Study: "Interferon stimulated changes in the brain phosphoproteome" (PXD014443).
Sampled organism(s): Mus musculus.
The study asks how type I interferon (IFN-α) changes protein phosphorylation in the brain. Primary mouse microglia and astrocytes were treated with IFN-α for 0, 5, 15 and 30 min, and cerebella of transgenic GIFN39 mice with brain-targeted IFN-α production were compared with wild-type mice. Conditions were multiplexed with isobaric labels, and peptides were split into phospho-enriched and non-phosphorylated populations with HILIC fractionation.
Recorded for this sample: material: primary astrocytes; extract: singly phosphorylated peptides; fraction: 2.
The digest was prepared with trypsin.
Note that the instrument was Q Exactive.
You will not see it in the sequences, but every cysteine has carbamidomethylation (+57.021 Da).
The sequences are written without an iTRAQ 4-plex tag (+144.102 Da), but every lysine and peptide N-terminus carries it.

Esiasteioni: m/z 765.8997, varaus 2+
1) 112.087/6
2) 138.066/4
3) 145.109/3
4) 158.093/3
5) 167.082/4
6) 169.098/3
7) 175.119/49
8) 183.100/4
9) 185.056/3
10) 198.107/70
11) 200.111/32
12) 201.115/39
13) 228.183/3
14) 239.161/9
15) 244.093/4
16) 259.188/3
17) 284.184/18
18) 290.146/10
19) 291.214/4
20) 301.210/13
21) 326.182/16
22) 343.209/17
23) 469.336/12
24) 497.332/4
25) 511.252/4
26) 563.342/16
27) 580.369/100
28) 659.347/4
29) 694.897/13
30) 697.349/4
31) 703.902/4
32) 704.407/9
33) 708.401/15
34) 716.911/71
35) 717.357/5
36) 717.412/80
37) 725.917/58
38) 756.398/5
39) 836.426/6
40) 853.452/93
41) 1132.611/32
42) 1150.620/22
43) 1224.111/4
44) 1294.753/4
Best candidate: RPVT[+79.9663]PPSQTPAR - almost certain
Modifications: phosphorylation on T4; Chemical formula: C60[13C]3H108N20[15N]O21P; Calculated mass: 1529.7837 Da; Error: +0.7 ppm; Order not fixed by the main ion series: P2-V3, S7-T9, P10-A11
Labelled peaks: y1 = 175.12, y3 = 343.21, y6 = 659.35, y7 = 756.40, y8 = 853.45, b1 = 301.21, b3 = 497.33, y1-17 = 158.09, y3-17 = 326.18, y8-17 = 836.43, y11-98 = 1132.61, b4-98 = 580.37, a3 = 469.34, parent-98^2+ = 716.91, internal PA = 169.10, internal PPSQT = 511.25, imm(R-17) = 112.09, whole tag = 145.11, parent-98^2+ 13C = 717.41